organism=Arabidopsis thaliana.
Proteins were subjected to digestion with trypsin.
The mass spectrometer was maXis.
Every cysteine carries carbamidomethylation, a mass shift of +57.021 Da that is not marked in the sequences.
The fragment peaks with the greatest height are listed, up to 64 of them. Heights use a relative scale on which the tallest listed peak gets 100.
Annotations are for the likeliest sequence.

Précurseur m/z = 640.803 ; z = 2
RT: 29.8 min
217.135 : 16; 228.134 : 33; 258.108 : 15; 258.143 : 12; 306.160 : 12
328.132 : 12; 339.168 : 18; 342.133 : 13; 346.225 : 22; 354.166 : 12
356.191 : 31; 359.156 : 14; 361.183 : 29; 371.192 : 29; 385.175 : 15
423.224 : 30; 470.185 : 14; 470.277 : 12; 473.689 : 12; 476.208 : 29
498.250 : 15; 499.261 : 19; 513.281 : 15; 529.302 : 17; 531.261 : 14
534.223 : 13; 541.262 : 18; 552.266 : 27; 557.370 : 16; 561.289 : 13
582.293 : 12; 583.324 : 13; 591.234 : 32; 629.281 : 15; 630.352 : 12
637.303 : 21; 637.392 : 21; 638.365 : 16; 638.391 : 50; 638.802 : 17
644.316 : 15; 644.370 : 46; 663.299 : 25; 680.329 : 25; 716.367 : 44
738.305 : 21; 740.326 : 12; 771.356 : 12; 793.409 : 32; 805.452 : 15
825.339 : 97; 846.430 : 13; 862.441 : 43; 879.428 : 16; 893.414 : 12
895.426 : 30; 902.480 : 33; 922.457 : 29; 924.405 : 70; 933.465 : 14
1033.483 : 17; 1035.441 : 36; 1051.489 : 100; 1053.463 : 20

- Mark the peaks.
  - y2-H2O+, 258.143
- b3-NH3+, 342.133
- b3+, 359.156
- internal-EIQ, 371.192
- y3+, 423.224
- b4-H2O+, 470.185
- internal-QEFE, 534.223
- y4+, 552.266
- y5-NH3+, 663.299
- y5+, 680.329
- y6+, 793.409
- y7+, 922.457
- y8-H2O+, 1033.483
- y8+, 1051.489

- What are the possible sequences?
  #1 TQEEIQEFEK: almost certain, 99%
Probable co-eluting peptide: VQQVSFDDADR (2+, m/z 640.30): b2+ 228.134, b3+ 356.191, y3+ 361.183, y4+ 476.208, y5+ 591.234, y6+ 738.305, y7+ 825.339, y8+ 924.405